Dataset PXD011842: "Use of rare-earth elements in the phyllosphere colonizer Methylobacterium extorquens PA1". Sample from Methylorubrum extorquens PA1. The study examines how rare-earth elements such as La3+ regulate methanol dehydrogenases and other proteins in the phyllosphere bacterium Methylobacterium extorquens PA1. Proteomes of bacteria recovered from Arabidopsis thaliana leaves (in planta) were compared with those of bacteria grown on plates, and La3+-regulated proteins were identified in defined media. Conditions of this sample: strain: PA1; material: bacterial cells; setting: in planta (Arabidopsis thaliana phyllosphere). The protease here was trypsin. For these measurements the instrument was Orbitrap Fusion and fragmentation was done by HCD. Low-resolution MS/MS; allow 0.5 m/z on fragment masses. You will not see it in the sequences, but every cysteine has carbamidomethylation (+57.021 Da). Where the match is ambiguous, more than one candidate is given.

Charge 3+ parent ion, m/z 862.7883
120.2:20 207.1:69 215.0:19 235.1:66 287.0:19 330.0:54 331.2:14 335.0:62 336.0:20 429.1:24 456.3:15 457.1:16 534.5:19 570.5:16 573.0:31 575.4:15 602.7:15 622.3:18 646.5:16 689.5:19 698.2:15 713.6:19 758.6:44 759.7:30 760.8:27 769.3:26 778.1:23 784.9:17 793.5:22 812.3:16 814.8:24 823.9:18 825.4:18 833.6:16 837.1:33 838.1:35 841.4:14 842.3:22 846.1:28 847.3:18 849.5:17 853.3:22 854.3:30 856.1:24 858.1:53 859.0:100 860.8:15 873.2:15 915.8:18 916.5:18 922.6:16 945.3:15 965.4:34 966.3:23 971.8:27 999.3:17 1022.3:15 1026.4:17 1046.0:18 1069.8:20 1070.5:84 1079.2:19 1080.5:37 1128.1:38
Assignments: no assignments
Peptide candidates: not identified